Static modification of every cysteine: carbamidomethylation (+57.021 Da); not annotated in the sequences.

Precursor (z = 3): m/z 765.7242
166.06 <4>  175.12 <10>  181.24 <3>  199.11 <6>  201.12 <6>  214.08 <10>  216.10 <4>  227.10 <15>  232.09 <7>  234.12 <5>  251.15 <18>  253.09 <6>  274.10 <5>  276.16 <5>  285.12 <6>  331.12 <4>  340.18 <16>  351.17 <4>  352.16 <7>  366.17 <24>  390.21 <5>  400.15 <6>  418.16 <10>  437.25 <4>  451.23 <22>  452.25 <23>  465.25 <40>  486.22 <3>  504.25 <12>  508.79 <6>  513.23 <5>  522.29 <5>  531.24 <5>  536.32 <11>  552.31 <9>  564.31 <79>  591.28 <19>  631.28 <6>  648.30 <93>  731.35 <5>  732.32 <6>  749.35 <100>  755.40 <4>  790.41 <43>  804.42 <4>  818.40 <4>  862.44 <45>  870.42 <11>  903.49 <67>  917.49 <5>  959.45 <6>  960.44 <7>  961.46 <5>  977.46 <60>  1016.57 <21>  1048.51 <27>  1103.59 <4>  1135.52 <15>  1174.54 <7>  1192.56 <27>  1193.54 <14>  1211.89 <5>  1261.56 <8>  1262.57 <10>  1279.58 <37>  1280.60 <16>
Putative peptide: IHDVVPELLSGSADLTGSNNTR, probability 99%
Error: +0.2 ppm
Share of listed intensity explained: 88%
Taxon: Aspergillus brasiliensis
Observed mass: 2294.151 Da
Residues the ladder does not order: I1-H2, P6-E7
Peak assignments: 175.12 y1, 199.11 int. PE-CO, 201.12 int. LS, 214.08 int. SGS-H2O, 216.10 int. NT, 227.10 int. PE, 232.09 int. SGS, 251.15 b2, 253.09 int. HD, 274.10 int. SAD, 276.16 y2, 331.12 int. GSAD, 340.18 int. PEL, 352.16 int. HDV, 366.17 b3, 390.21 y3, 437.25 a4, 451.23 int. HDVV, 452.25 b8++, 465.25 b4, 504.25 y4, 508.79 b9++, 536.32 a5, 552.31 b10++, 564.31 b5, 591.28 y5, 631.28 y6-NH3, 648.30 y6, 731.35 y7-H2O, 732.32 y7-NH3, 749.35 y7, 790.41 b7, 862.44 y8, 903.49 b8, 959.45 y9-H2O, 960.44 y9-NH3, 977.46 y9, 1016.57 b9, 1048.51 y10, 1135.52 y11, 1174.54 y12-H2O, 1192.56 y12, 1261.56 y13-H2O, 1262.57 y13-NH3, 1279.58 y13

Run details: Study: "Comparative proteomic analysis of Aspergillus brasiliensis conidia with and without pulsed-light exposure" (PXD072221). The sample was obtained from Aspergillus brasiliensis CBS 101740. Sample conditions: strain: CBS 101740; material: conidia; treatment: untreated control; dose: 0 J/cm2. Enzymatic digestion was performed using trypsin. Which instrument? Q Exactive HF.